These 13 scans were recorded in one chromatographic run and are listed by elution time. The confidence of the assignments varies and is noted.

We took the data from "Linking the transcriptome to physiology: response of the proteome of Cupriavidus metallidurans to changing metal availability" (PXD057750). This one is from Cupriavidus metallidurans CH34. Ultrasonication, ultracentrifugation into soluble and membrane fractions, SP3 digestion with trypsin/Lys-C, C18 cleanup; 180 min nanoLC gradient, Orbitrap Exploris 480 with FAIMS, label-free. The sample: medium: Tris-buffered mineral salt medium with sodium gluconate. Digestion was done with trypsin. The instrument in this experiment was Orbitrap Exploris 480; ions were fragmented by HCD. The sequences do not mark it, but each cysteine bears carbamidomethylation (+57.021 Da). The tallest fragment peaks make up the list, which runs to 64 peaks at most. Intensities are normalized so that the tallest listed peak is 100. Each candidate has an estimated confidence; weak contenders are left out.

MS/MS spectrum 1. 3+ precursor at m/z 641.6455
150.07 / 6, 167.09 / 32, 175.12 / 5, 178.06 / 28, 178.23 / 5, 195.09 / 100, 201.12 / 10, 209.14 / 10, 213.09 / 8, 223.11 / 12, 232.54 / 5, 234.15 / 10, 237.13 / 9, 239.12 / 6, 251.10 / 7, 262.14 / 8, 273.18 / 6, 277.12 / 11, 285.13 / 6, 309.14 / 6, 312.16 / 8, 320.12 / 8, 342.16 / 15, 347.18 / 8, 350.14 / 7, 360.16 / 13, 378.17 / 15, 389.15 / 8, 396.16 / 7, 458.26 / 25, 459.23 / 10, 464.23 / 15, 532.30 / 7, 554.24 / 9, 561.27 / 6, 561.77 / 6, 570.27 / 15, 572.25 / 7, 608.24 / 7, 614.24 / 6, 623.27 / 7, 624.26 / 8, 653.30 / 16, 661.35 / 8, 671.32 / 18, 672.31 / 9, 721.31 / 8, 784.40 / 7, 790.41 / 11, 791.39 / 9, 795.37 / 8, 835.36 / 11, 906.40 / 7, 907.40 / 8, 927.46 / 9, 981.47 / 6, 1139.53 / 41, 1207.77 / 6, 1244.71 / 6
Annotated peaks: {"y2 +SK": 234.15, "y5 +LNA": 532.30, "y6 +E": 661.35, "y7 +E": 790.41, "y8 +H": 927.46, "y8(2+)": 464.23, "y10 +PD": 1139.53, "y10(2+)": 570.27, "y14(2+)": 791.39, "b2 +GH": 195.09, "b3 +F": 342.16, "b5 +ET": 572.25, "b6 +V": 671.32, "b7 +I": 784.40, "y10-H2O(2+)": 561.27, "y10-NH3(2+)": 561.77, "b5-H2O": 554.24, "b6-H2O": 653.30, "a2": 167.09, "TV internal": 201.12, "PD internal": 213.09, "FE internal": 277.12, "HF internal": 285.13, "PDH internal": 350.14, "FET-H2O internal": 360.16, "FET internal": 378.17, "PDHEEL internal": 721.31}
Sequence: GHFETVIPDHEELNASK
Confidence: 99%
Formula: C84H127N23O29; Theoretical neutral mass: 1921.9170 Da; Bonds covered: 10 of 16

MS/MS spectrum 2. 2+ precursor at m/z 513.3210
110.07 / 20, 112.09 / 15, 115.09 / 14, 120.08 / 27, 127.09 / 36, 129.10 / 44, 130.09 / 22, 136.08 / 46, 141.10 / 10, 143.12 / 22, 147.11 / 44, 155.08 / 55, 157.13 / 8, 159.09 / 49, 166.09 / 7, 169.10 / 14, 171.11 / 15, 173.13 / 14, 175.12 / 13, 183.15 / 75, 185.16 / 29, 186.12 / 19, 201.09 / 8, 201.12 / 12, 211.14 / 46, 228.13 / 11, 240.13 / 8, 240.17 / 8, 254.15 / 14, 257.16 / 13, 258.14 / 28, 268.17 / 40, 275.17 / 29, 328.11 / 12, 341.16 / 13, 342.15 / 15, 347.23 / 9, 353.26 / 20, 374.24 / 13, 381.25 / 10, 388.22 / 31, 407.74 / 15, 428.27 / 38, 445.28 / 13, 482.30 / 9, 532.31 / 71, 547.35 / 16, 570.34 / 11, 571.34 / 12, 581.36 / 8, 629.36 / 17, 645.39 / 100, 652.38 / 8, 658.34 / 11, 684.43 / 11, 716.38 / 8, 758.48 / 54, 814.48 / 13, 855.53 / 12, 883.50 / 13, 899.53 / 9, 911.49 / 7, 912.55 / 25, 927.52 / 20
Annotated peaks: {"y1 +K": 147.11, "y2 +Q": 275.17, "y3 +V": 374.24, "y4 +A": 445.28, "y5 +S": 532.31, "y6 +I": 645.39, "y7 +L": 758.48, "y8 +P": 855.53, "y8(2+)": 428.27, "y9 +G": 912.55, "b2 +LG": 171.11, "b3 +P": 268.17, "b4 +L": 381.25, "y1-H2O": 129.10, "y1-NH3": 130.09, "y2-H2O": 257.16, "y2-NH3": 258.14, "a2": 143.12, "a3": 240.17, "a4": 353.26, "PLISA internal": 482.30}
Sequence: LGPLISAVQK
Confidence: 99%
Formula: C47H84N12O13; Theoretical neutral mass: 1024.6281 Da; Bonds covered: 9 of 9

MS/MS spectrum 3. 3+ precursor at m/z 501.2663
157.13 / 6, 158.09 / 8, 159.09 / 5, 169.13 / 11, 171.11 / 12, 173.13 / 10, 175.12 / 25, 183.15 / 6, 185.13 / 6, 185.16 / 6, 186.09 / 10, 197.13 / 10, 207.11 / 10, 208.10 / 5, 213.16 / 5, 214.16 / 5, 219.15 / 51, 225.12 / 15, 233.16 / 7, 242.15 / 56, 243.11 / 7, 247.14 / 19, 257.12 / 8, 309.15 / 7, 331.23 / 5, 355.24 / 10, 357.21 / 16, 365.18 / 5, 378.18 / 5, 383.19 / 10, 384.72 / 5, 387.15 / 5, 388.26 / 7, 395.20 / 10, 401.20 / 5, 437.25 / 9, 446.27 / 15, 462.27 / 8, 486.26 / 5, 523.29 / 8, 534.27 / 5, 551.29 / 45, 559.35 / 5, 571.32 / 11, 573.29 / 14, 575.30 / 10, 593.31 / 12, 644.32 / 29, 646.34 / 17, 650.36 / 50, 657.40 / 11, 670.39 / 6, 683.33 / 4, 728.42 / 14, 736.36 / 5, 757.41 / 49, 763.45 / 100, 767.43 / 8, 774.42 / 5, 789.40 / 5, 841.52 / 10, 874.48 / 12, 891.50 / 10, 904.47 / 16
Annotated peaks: {"y1 +R": 175.12, "y4 +VAT": 446.27, "y5 +I": 559.35, "b6": 683.33, "y1-NH3": 158.09, "b2-CH4SO": 197.13}
Sequence: M[Oxidation]LHDLGYPIVATR
Confidence: 90%
Formula: C67H108N18O19S; Theoretical neutral mass: 1500.7759 Da; Bonds covered: 4 of 12

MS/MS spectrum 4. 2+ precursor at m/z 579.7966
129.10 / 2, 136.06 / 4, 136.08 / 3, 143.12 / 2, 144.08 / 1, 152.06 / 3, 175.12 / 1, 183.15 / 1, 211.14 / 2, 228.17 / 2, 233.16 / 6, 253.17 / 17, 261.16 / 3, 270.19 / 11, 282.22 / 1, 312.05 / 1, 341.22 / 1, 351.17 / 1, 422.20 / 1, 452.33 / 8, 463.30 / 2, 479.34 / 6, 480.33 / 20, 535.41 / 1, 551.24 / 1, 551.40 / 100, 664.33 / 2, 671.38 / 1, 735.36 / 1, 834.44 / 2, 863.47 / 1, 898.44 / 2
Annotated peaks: {"y3 +M[Oxidation]GK": 351.17, "y4 +A": 422.20, "y5 +E": 551.24, "y6 +L": 664.33, "y7 +A": 735.36, "y8 +Y": 898.44, "b2 +IF": 261.16, "y1-H2O": 129.10, "y8-CH4SO": 834.44, "a2": 233.16, "imm(Y)": 136.08}
Sequence: IFYALEAM[Oxidation]GK
Confidence: 90%
Formula: C54H83N11O15S; Theoretical neutral mass: 1157.5791 Da; Bonds covered: 6 of 9

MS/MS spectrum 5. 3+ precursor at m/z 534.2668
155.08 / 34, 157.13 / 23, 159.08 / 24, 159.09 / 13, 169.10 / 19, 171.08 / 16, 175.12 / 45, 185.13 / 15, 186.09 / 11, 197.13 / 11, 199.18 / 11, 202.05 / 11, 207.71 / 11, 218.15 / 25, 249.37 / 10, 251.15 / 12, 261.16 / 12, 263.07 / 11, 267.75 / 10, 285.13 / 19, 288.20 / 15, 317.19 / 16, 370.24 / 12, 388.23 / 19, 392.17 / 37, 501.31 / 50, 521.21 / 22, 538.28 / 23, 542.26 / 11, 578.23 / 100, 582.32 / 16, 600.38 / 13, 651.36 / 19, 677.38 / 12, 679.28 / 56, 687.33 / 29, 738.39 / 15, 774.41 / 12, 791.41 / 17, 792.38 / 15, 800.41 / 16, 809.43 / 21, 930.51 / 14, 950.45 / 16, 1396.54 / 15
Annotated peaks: {"y1 +R": 175.12, "y3 +GC": 392.17, "y4 +E": 521.21, "y5 +G": 578.23, "y6 +T": 679.28, "y9 +SAL": 950.45, "b2 +GP": 155.08, "b5 +VFH": 538.28, "b6 +I": 651.36, "b7 +S": 738.39, "b8 +A": 809.43, "b8-H2O": 791.41, "AL-CO internal": 157.13, "SA internal": 159.08, "AL internal": 185.13, "PV internal": 197.13, "HI internal": 251.15, "FH internal": 285.13}
Sequence: GPVFHISALTGEGCR
Confidence: 99%
Formula: C69H109N21O21S; Theoretical neutral mass: 1599.7828 Da; Bonds covered: 10 of 14

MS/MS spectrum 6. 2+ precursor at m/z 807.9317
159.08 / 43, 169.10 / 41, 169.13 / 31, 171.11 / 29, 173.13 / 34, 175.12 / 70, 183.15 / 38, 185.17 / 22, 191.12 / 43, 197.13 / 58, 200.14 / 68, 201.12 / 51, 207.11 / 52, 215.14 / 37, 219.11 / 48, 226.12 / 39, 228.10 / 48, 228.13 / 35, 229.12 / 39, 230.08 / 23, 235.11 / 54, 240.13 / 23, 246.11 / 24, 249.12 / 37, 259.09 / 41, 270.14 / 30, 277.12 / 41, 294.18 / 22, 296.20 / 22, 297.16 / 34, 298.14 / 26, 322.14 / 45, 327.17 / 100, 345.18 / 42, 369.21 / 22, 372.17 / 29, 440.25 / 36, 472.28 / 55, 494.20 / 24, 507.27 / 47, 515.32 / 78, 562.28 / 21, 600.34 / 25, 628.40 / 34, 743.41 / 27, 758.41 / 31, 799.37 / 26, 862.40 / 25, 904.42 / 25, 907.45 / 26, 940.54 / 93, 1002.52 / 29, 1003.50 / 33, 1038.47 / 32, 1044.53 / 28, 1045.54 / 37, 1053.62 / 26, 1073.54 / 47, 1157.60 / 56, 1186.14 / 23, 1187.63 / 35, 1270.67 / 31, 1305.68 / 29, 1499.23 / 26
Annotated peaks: {"y5": 515.32, "y6 +L": 628.40, "y10": 1044.53, "y11 +L": 1157.60, "y12 +I": 1270.67, "b2 +SA": 159.08, "b3 +S": 246.11, "b4 +V": 345.18, "b3-H2O": 228.10, "b4-H2O": 327.17, "b5-H2O": 440.25, "PTA internal": 270.14, "PTAV internal": 369.21, "y10+i": 1045.54}
Sequence: SASVILDDADLPTAVK
Confidence: 90%
Formula: C70H119N17O26; Theoretical neutral mass: 1613.8512 Da; Bonds covered: 7 of 15

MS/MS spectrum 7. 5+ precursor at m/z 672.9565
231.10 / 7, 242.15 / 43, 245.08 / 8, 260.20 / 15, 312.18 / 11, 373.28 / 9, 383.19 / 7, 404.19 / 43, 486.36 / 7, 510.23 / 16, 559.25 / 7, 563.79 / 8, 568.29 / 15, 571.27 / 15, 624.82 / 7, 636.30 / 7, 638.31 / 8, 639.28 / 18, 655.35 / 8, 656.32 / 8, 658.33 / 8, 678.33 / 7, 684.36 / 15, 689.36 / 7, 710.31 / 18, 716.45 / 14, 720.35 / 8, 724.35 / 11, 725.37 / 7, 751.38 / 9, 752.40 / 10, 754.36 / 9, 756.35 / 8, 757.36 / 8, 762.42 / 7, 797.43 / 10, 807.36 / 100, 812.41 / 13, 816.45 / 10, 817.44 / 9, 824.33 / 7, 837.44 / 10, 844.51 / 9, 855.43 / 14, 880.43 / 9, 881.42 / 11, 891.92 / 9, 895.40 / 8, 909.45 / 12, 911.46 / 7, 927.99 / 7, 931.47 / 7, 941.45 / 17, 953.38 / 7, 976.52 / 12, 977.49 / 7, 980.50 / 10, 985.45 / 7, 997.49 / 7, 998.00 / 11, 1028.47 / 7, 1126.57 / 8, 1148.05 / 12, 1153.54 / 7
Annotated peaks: {"y2 +IK": 260.20, "y3 +I": 373.28, "y4 +I": 486.36, "y6 +TE": 716.45, "y7 +Q": 844.51, "b2 +LQ": 242.15, "b13(2+)": 754.36, "b8-H2O": 880.43, "b8-NH3": 881.42}
Sequence: LQLGFSHDVIHEMPEGVKAETPTQTEIIIK
Confidence: 60%
Other possibilities: another sequence or form (40%)
Probable co-eluting peptide: AAIEADLIEDGLPAEYGDR (3+, m/z 673.33): y4 510.23, b6 571.27, b7 684.36, y6 710.31, b8 797.43, y7 807.36

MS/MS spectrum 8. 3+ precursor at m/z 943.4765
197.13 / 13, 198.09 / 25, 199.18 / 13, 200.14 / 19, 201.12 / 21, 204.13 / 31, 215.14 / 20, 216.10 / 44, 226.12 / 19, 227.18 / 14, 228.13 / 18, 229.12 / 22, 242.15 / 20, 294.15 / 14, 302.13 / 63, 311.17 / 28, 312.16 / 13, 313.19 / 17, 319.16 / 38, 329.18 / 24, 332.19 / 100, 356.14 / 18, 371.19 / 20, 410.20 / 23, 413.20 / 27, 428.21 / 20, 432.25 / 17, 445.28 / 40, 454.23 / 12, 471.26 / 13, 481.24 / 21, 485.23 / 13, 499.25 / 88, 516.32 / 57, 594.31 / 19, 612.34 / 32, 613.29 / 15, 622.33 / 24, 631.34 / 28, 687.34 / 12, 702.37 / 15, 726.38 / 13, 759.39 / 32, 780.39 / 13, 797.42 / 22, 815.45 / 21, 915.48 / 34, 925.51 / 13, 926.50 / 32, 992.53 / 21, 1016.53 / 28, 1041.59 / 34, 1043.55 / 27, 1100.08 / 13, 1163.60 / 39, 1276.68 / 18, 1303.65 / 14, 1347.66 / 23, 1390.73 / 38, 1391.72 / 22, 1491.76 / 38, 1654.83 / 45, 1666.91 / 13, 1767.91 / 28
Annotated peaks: {"y5": 622.33, "y6 +H": 759.39, "y8 +GV": 915.48, "y9 +T": 1016.53, "y10 +F": 1163.60, "y11 +L": 1276.68, "y12 +N": 1390.73, "y13 +T": 1491.76, "y14 +Y": 1654.83, "y15 +I": 1767.91, "b2 +QS": 216.10, "b3 +I": 329.18, "b2-H2O": 198.09, "b3-H2O": 311.17, "b3-NH3": 312.16, "b4-NH3": 413.20, "b5-H2O": 499.25}
Sequence: QSITSSAASDIIYTNLFTGVHGNYIR
Confidence: 90%
Formula: C125H194N34O41; Theoretical neutral mass: 2827.4141 Da; Bonds covered: 12 of 25

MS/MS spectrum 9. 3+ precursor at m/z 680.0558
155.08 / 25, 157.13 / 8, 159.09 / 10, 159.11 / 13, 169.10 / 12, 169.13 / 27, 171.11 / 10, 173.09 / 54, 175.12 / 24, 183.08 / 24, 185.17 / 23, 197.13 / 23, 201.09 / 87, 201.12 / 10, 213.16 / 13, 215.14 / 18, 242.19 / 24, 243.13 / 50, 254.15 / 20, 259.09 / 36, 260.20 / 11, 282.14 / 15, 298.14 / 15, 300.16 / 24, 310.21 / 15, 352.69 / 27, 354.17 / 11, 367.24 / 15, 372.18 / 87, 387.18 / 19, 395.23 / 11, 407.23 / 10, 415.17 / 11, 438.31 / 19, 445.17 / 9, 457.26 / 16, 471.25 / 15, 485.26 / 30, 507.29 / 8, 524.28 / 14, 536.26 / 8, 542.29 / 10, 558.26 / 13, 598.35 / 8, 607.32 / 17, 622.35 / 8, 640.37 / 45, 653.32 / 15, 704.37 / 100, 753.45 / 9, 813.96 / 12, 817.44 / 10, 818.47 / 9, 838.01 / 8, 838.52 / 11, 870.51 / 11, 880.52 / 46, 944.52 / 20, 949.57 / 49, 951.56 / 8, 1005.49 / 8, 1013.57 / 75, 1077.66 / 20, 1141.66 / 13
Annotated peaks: {"y2 +LK": 260.20, "y3 +M[Oxidation]": 407.23, "y6 +PAE": 704.37, "y6(2+)": 352.69, "y7 +L": 817.44, "y9 +PV": 1013.57, "y9(2+)": 507.29, "y10 +K": 1141.66, "b2 +EA": 201.09, "b3 +V": 300.16, "y2-H2O": 242.19, "y7-CH4SO": 753.45, "y9-CH4SO": 949.57, "b2-H2O": 183.08, "b3-H2O": 282.14, "b4-H2O": 395.23, "b5-H2O": 524.28, "b6-H2O": 653.32, "a2": 173.09, "PAE internal": 298.14, "PVL internal": 310.21, "IEE-H2O internal": 354.17, "IEE internal": 372.18, "IKPV internal": 438.31, "PAEM[Oxidation] internal": 445.17, "IEEI internal": 485.26, "PAEM[Oxidation]L internal": 558.26}
Sequence: EAVIEEIIKPVLPAEM[Oxidation]LK
Confidence: 99%
Formula: C93H160N20O28S; Theoretical neutral mass: 2037.1432 Da; Bonds covered: 8 of 17

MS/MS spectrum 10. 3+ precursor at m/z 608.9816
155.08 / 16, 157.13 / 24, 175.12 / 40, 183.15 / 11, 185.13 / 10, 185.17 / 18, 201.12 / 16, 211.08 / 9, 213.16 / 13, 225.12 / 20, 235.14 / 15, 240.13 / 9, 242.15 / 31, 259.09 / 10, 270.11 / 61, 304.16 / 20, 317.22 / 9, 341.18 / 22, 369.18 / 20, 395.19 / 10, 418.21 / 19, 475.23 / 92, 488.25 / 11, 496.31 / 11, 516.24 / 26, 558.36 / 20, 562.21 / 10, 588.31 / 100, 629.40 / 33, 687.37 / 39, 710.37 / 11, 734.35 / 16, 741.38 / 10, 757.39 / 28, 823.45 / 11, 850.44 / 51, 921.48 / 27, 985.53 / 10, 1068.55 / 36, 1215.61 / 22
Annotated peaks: {"y1 +R": 175.12, "y2 +E": 304.16, "y3 +N": 418.21, "y4 +G": 475.23, "y5 +L": 588.31, "y6 +V": 687.37, "y7 +Y": 850.44, "y8 +A": 921.48, "y9 +F": 1068.55, "y10 +F": 1215.61, "b2 +LQ": 242.15, "b7": 757.39, "b2-NH3": 225.12, "PG internal": 155.08, "VL-CO internal": 185.17, "VL internal": 213.16, "PGD internal": 270.11, "PGDV internal": 369.18, "PGDVF internal": 516.24}
Sequence: LQPGDVFFAYVLGNER
Confidence: 99%
Formula: C85H125N21O24; Theoretical neutral mass: 1823.9206 Da; Bonds covered: 11 of 15

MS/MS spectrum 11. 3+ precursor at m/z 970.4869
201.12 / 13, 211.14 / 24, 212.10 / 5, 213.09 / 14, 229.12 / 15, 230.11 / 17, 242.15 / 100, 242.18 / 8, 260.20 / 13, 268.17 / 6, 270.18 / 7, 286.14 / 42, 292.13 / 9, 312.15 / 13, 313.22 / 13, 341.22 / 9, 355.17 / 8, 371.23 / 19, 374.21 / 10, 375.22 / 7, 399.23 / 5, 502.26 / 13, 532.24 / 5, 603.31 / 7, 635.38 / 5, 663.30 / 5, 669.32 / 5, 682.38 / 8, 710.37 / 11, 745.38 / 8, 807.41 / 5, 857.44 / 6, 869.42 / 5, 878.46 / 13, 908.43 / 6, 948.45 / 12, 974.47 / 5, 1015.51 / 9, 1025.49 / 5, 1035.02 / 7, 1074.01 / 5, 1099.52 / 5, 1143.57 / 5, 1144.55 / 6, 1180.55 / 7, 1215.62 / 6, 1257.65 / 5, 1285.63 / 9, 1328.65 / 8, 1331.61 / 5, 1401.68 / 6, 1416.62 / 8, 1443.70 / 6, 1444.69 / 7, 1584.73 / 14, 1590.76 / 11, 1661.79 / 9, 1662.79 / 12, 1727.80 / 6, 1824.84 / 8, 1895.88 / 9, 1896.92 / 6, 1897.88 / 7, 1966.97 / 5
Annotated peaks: {"y2 +LK": 260.20, "y3 +D": 375.22, "y5 +LF": 635.38, "y8 +GAD": 878.46, "y9 +H": 1015.51, "y10 +Q": 1143.57, "y12 +NA": 1328.65, "y13 +D": 1443.70, "y14 +F": 1590.76, "y15 +A": 1661.79, "y16 +Y": 1824.84, "y17 +A": 1895.88, "y17(2+)": 948.45, "y18 +A": 1966.97, "b3 +AVA": 242.15, "b4 +V": 341.22, "y19-H2O(2+)": 1025.49, "a4": 313.22, "AVP internal": 268.17, "VAV internal": 270.18, "PIY internal": 374.21, "PIYQ internal": 502.26, "PIYQT internal": 603.31, "y15+i": 1662.79}
Sequence: AVAVPIYQTAAYAFDNAQHGADLFDLK
Confidence: 99%
Formula: C134H197N33O40; Theoretical neutral mass: 2908.4396 Da; Bonds covered: 15 of 26

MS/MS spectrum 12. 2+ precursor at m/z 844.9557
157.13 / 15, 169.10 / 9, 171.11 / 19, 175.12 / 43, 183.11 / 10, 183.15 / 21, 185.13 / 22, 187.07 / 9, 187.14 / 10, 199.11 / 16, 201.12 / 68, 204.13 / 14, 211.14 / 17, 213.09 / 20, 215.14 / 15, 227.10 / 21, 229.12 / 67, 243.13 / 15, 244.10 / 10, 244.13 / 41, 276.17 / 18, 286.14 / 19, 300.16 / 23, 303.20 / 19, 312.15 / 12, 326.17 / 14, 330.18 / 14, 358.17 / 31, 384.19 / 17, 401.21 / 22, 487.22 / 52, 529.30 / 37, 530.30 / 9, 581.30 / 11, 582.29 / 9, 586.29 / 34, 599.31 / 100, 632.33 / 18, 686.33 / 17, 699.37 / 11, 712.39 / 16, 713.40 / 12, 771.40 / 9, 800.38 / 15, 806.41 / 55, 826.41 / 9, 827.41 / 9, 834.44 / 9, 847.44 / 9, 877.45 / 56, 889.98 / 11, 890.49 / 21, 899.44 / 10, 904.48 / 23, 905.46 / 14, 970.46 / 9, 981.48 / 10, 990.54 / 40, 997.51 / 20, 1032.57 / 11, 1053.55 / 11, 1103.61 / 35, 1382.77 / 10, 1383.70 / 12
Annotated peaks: {"y1 +R": 175.12, "y8": 806.41, "y9 +A": 877.45, "y10 +I": 990.54, "y11 +L": 1103.61, "b3 +[Gln->pyro-Glu]-QFV": 358.17, "b4 +E": 487.22, "b5 +V": 586.29, "b6 +L": 699.37, "a3": 330.18}
Sequence: [Gln->pyro-Glu]-QFVEVLIAPSFSAAAR
Confidence: 90%
Formula: C79H121N19O22; Theoretical neutral mass: 1687.8934 Da; Bonds covered: 7 of 15

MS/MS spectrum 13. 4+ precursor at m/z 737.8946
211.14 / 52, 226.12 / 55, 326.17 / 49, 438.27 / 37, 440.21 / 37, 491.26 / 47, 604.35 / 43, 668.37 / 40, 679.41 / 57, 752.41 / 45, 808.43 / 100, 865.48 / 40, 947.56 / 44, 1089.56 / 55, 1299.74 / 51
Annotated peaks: {"y9": 1089.56, "b2 +LP": 211.14, "b4 +QV": 438.27, "b6 +LQ": 679.41, "b7 +W": 865.48, "PID internal": 326.17}
Sequence: LPQVLQWLGAQDAAGTPIDALCLQELK
Confidence: 60%
Other possibilities: another sequence or form (40%)